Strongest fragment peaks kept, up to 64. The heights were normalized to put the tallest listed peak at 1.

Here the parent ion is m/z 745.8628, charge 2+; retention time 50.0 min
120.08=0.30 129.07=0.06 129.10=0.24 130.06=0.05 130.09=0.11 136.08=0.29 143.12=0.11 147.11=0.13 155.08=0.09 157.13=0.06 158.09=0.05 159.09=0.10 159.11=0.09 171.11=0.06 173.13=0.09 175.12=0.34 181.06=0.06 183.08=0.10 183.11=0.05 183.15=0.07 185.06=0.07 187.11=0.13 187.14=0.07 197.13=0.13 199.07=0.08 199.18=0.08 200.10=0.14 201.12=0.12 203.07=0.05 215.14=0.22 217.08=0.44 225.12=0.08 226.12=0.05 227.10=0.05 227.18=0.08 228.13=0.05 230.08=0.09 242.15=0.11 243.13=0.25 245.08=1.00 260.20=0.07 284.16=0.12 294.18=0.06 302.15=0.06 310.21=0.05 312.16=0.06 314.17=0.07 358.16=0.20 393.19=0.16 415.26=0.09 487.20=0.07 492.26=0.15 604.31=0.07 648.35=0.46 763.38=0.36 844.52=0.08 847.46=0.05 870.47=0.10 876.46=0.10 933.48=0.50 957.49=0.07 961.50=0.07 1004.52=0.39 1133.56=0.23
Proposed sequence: DEIEAGIDGVVSMR (99%)
PTMs: none; Mass error: +1.9 ppm; Matched intensity: 60%; Backbone bonds with an ion: 10 of 13; Species: Mus musculus; Measured neutral mass: 1489.711 Da; Specificity: one end was not made by the enzyme
Peaks accounted for:
internal AG	129.07
internal GI-CO	143.12
y1-NH3	158.09
internal VS-CO	159.11
internal GI	171.11
y1	175.12
internal VS	187.11
internal EI-CO	215.14
a2	217.08
internal EI-H2O	225.12
internal AGI	242.15
internal EI	243.13
b2	245.08
internal IEA	314.17
b3	358.16
y3	393.19
b4	487.20
y4	492.26
y6	648.35
y7	763.38
y8	876.46
y9	933.48
y10	1004.52
y11	1133.56

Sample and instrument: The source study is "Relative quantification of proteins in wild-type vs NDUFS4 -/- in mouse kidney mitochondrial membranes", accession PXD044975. The sample comes from Mus musculus. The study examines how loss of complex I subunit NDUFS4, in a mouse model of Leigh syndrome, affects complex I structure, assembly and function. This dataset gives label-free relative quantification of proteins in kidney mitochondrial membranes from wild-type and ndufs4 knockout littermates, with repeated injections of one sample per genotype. Sample conditions: material: kidney mitochondrial membranes; genotype: Ndufs4 knockout (-/-); health: Leigh syndrome model; time: age 4-5 weeks. Protein cleavage by trypsin. For these measurements the instrument was Q Exactive HF and fragmentation was done by HCD.